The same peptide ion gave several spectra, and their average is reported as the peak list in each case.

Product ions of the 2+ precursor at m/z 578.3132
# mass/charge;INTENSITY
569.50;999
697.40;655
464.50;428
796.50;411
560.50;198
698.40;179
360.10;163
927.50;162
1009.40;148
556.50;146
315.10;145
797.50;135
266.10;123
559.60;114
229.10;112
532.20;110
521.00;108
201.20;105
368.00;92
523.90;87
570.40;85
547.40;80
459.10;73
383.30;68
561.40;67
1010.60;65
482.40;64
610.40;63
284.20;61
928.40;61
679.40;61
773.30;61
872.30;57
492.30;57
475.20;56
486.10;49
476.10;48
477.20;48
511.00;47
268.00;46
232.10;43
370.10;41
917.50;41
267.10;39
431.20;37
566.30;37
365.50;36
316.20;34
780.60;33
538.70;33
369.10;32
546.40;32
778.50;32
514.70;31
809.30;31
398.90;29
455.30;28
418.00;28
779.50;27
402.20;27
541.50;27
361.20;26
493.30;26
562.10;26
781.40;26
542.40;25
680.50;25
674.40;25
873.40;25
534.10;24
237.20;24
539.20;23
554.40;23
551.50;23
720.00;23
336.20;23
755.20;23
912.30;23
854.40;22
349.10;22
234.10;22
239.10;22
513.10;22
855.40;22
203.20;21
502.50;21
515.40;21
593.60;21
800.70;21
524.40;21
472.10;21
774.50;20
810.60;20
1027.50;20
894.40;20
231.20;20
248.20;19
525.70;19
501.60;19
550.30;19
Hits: {"DLMVSQVVHK": 0.99}
Chemical formula: C50H86N14O15S
Intensity explained: 59%
Cleavages seen: 9 of 9
Organism: Rattus norvegicus
Order not shown by the fragments: none
Labelled peaks: y2 (284.20), y3 (383.30), y4 (482.40), y5 (610.40), y6 (697.40), y7 (796.50), y8 (927.50), y8^2+ (464.50), y9^2+ (521.00), b2 (229.10), b3 (360.10), b6 (674.40), b7 (773.30), b9 (1009.40), y2-H2O (266.10), y6-H2O (679.40), y7-H2O (778.50), b8-H2O (854.40), a2 (201.20), a4 (431.20), parent-H2O^2+ (569.50), b3 isotope (361.20), y6-H2O isotope (680.50), y6 isotope (698.40), y7 isotope (797.50), y8 isotope (928.40), b9 isotope (1010.60)

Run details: Sample species: Rattus norvegicus. Fragmentation type: CID. Low-resolution MS/MS; allow 0.5 m/z on fragment masses.